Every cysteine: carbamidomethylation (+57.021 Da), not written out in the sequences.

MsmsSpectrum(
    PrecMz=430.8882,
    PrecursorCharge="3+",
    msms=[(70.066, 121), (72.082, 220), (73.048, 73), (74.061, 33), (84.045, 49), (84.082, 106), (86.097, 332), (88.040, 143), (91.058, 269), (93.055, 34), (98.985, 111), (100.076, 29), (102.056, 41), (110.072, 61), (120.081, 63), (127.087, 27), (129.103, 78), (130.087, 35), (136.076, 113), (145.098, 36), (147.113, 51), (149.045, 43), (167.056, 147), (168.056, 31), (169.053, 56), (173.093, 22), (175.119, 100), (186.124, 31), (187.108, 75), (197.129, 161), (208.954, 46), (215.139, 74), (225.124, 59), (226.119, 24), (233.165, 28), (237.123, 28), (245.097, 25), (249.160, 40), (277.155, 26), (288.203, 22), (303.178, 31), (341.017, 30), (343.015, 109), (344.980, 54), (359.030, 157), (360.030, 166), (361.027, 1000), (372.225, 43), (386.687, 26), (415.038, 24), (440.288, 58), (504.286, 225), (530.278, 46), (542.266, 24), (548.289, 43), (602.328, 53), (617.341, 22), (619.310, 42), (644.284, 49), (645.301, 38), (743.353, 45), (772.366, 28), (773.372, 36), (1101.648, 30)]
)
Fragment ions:
ion	m/z
y1	147.113
y1++	74.061
y6	644.284
y7	743.353
b2	173.093
y1-H2O	129.103
y1-NH3	130.087
y2-H2O	186.124
y2-NH3	187.108
a2	145.098
imm(V)	72.082
imm(K-NH3)	84.082
imm(L/I)	86.097
imm(D)	88.040
imm(H)	110.072
imm(Y)	136.076
Leading candidate: ATYIVVHDGMGK, highly likely
Modified residues: none
Monoisotopic mass: 1289.6438 Da
Precursor error: -0.8 ppm
Intensity explained: 26%
Backbone bonds with an ion: 4 of 11
Order taken from the database: A1-T2, Y3-V5, H7-G11

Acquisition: Taxonomy: Enterobacter cloacae. Recorded for this sample: strain: ATCC 23355; material: cell lysate; extract: streptavidin enrichment of click-labelled proteins. The peptides come from proteins digested with trypsin. These spectra were measured on Q Exactive Plus. Multiply charged fragments may be listed at their singly charged m/z, since the data were charge-deconvoluted.